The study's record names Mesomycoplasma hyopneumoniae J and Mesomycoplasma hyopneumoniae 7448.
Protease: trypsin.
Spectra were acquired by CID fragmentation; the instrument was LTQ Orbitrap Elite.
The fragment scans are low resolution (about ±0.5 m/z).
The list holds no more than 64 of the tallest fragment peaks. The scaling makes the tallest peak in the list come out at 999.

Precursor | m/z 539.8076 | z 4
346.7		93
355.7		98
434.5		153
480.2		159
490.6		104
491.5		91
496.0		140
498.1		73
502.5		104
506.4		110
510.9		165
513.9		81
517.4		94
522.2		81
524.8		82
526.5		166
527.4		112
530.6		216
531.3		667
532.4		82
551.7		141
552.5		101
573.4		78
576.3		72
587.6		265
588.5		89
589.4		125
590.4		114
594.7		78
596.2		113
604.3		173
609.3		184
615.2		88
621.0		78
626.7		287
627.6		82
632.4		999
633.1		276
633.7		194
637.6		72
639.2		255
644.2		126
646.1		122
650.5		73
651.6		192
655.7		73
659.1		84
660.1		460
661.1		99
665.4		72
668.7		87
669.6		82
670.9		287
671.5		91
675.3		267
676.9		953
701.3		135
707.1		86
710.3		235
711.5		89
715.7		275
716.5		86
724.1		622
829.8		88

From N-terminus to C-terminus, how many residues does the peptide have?
18 residues long.

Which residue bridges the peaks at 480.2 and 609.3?
The peaks are 129.1 apart, matching glutamate (E) with residue mass 129.0.

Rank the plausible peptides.
* KLEQNLERPPLKTEVFSK, probability 99%

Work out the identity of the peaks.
{"480.2": "y4", "609.3": "y5 +E", "710.3": "y6 +T", "524.8": "y9(2+) +PLK", "573.4": "y10(2+) +P", "676.9": "y17(3+)", "506.4": "b8(2+)", "660.1": "b11(2+) +PPL", "724.1": "b12(2+) +K", "711.5": "y6+i"}

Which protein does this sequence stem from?
DNA polymerase III subunit gamma/tau (dnaX, Q4AA82, Mesomycoplasma hyopneumoniae), residues 438 to 455.

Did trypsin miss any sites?
2, namely after K1 and K12.

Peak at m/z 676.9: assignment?
The ion y17(3+) gives the peak at m/z 676.9; it corresponds to the last 17 residues (LEQNLERPPLKTEVFSK), charge 3+.